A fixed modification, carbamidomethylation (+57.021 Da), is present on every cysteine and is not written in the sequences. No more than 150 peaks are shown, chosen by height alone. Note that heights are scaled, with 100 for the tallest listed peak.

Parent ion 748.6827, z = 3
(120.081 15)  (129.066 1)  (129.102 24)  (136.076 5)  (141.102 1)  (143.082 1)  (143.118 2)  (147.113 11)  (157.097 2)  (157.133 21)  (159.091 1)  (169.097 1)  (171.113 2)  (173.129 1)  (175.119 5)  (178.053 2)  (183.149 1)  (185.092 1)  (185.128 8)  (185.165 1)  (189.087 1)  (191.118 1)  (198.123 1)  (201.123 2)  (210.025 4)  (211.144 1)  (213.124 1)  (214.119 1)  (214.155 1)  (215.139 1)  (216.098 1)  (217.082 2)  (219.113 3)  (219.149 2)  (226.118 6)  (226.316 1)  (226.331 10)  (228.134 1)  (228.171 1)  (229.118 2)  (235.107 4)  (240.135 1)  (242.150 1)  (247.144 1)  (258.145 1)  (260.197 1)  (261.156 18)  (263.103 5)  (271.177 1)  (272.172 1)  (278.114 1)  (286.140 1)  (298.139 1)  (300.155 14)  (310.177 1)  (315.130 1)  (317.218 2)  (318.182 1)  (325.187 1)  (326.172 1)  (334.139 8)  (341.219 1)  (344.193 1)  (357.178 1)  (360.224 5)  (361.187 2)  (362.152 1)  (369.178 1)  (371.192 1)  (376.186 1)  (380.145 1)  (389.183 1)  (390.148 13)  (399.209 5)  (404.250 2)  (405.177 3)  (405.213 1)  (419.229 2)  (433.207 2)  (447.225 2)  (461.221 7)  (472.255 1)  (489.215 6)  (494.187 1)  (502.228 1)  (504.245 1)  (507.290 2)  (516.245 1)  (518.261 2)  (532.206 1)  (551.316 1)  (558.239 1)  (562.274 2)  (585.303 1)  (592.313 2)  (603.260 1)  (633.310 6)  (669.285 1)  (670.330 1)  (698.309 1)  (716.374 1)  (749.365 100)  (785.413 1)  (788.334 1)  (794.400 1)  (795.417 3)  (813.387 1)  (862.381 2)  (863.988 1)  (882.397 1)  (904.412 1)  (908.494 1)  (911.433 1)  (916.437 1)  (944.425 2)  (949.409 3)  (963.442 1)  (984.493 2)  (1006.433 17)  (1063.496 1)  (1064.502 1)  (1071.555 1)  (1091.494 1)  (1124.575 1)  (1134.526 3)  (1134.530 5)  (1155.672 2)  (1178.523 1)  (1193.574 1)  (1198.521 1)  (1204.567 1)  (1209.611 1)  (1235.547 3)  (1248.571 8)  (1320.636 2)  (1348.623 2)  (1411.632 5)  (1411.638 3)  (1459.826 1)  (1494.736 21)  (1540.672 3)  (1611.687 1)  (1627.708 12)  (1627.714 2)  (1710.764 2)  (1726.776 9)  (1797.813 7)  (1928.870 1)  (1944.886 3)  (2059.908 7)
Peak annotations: y1 (175.119), y3 (399.209), y4 (562.274), y5 (633.310), y7 (862.381), y8 (949.409), y9 (1006.433), y10 (1134.530), y11 (1248.571), y12 (1411.638), y13 (1540.672), y14 (1627.708), y15 (1726.776), y16 (1797.813), y17 (1944.886), y18 (2059.908), b2 (185.128), b3 (300.155), b4 (447.225), b5 (518.261), a2 (157.133), a4 (419.229), internal-AVS-H2O (240.135), internal-AVS (258.145), internal-FAV (318.182), internal-DFA (334.139), internal-LDF (376.186), internal-SEY (380.145), internal-FAVS (405.213), internal-DFAV (433.207), internal-SEYN (494.187), immonium F (120.081), immonium Y (136.076)
Peptide: ALDFAVSEYNKGSNDAYHSR
Match confidence: 99%
Alternative assignments: none
PTMs: none; Chemical formula: C97H142N28O34; Calculated monoisotopic mass: 2243.0243 Da; Error: +0.9 ppm; Explained intensity: 33%; Cleavages seen: 16 of 19; From protein: Cystatin-C (Cst3, P14841); Organism: Rattus norvegicus; Neutral mass: 2243.026 Da; Stretches of unproven order: A1-L2, N14-D15, H18-S19
Apparently also in the isolation window: GVEAARDNMFSGLK/2 at m/z 747.87, with y1 (147.113), b2 (157.097), y2 (260.197), b3 (286.140), y3 (317.218), b4 (357.178), y4 (404.250), y5 (551.316), b8 (813.387), y8 (911.433), b9 (944.425), b10 (1091.494), b11 (1178.523), y11 (1209.611), b12 (1235.547), b13 (1348.623)

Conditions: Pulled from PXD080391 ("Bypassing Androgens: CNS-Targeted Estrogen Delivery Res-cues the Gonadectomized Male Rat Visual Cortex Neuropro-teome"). The sample material stems from Rattus norvegicus. Experimental condition: strain: Brown Norway; material: visual cortex. Protein digestion was performed with trypsin. Instrument for these spectra: Orbitrap Exploris 480.